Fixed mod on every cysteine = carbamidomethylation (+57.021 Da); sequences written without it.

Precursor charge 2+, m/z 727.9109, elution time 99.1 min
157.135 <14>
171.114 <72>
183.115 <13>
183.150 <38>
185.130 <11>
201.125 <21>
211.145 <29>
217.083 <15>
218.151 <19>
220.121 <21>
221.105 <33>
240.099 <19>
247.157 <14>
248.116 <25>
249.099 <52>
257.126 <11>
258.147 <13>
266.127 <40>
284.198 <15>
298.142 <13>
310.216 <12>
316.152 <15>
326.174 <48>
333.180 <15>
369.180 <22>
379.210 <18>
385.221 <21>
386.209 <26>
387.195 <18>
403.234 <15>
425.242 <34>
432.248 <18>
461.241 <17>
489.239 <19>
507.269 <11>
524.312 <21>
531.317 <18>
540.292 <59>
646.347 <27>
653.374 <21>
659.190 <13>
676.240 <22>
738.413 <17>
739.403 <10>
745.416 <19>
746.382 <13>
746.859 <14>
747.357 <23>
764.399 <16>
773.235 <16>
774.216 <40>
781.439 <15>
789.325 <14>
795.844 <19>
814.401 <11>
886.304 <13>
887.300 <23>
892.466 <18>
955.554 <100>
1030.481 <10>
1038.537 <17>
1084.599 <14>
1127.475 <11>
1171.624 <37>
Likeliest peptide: VAISEPLVDVVDAK - firm, 99%
Chemical formula: C65H111N15O22
Monoisotopic mass: 1453.8028 Da
Share of listed intensity explained: 32%
Backbone bonds with an ion: 10 of 13
Assignments: b2 = 171.11, y2-17 = 201.13, y2 = 218.15, b3 = 284.20, int(PLV) = 310.22, y3-17 = 316.15, y3 = 333.18, int(PLVD) = 425.24, y4 = 432.25, int(PLVDV) = 524.31, y5 = 531.32, y6 = 646.35, y7 = 745.42, y9 = 955.55, y10 = 1084.60, y11 = 1171.62

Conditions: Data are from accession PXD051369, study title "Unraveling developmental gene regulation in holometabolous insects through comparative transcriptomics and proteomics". Sample species: Bombyx mori. Developmental time course of the silkworm Bombyx mori covering egg, larval, pupal and adult stages, profiled by paired proteomics and 3' RNA-seq from the same whole-animal samples. Five pooled replicates per timepoint were measured by label-free single-shot proteomics to characterise stage-specific protein dynamics and compare them with transcripts and with Drosophila melanogaster. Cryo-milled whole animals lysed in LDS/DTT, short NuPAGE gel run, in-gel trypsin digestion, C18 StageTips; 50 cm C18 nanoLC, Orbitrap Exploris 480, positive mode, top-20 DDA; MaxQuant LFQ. Sample details: material: whole animal; time: egg, freshly laid (white); stage: egg. Protein digestion was performed with trypsin. Mass spectrometer Orbitrap Exploris 480, fragmentation HCD.